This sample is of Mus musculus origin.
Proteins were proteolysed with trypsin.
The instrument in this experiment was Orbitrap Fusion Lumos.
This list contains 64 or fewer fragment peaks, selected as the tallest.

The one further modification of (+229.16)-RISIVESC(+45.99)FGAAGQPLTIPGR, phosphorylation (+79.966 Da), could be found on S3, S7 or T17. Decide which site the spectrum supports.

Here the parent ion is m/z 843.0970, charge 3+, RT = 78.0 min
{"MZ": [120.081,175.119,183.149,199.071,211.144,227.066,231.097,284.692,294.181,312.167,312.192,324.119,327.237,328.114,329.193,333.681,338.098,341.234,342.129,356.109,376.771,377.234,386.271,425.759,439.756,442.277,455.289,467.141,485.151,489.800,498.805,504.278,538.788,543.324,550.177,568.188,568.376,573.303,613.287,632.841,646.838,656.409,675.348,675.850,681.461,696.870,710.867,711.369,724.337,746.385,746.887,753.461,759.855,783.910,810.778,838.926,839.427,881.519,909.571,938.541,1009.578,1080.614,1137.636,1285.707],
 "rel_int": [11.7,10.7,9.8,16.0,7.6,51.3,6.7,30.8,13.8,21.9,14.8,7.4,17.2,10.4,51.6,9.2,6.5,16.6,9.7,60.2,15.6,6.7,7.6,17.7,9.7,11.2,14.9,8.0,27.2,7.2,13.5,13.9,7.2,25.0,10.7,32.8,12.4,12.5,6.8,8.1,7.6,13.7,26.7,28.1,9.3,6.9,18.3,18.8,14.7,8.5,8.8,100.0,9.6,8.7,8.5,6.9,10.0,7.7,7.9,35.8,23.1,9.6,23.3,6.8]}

The modified site is S3, giving (+229.16)-RIS(+79.97)IVESC(+45.99)FGAAGQPLTIPGR. S3 fits b3^2 at 333.681, b5^2 at 439.756 and b6^2 at 504.278; the alternative, S7, fails to. The signal assigned to y5 at 543.324, y7 at 753.461 and y9 at 938.541 is compatible with S3 and not with T17.

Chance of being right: 99%
Annotated peaks: 175.119 is y1, 329.193 is y3, 442.277 is y4, 543.324 is y5, 656.409 is y6, 753.461 is y7, 377.234 is y7^2, 881.519 is y8, 938.541 is y9, 1009.578 is y10, 1080.614 is y11, 1137.636 is y12, 386.271 is b1, 333.681 is b3^2, 439.756 is b5^2, 504.278 is b6^2, 724.337 is b10^2, 759.855 is b11^2, 312.167 is y3-NH3, 568.376 is b3-H3PO4, 284.692 is b3-H3PO4^2, 681.461 is b4-H3PO4, 341.234 is b4-H3PO4^2, 909.571 is b6-H3PO4, 455.289 is b6-H3PO4^2, 498.805 is b7-H3PO4^2, 538.788 is b7-H2O^2, 573.303 is b8-H3PO4^2, 613.287 is b8-H2O^2, 646.838 is b9-H3PO4^2, 675.348 is b10-H3PO4^2, 710.867 is b11-H3PO4^2, 746.385 is b12-H3PO4^2, 838.926 is b14-H3PO4^2, 183.149 is internal PL-CO, 211.144 is internal PL, 294.181 is internal PLT-H2O, 312.192 is internal PLT, 120.081 is Imm-F, 675.850 is b10-H3PO4^2 M+1, 711.369 is b11-H3PO4^2 M+1, 746.887 is b12-H3PO4^2 M+1, 839.427 is b14-H3PO4^2 M+1